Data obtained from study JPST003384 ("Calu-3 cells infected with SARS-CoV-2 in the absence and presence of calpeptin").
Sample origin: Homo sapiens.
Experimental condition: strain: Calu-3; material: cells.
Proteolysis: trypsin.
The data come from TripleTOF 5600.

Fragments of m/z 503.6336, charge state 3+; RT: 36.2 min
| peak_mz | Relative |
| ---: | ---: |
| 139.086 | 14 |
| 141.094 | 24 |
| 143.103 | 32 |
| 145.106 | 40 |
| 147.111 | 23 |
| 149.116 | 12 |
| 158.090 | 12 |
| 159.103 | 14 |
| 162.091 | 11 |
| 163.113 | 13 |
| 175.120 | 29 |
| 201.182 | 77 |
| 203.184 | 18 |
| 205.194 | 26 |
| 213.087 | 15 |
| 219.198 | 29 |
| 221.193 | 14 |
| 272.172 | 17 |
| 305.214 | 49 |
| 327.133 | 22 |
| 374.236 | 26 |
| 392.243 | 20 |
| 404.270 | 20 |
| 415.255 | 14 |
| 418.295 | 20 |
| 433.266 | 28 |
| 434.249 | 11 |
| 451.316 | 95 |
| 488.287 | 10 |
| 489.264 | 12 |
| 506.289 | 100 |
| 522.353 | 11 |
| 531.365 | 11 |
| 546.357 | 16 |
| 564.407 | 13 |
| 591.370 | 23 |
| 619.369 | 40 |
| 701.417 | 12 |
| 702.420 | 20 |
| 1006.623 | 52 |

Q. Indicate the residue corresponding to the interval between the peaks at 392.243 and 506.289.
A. The spacing comes out at 114.046. That corresponds to asparagine (N), residue mass 114.043.

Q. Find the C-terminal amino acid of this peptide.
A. Residue: lysine (K).

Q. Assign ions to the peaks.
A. b_1 392.243, y_1 451.316, b_2 506.289, a_3 591.370, b_3 619.369

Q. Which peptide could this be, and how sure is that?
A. {"(+304.21)-SNLPDNLK(+304.21)": "secure, 99%"}

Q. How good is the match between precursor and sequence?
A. Expected m/z 503.6346; deviation -2.0 ppm.

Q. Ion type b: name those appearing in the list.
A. b1, b2 and b3.

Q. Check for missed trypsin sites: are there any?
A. No, none.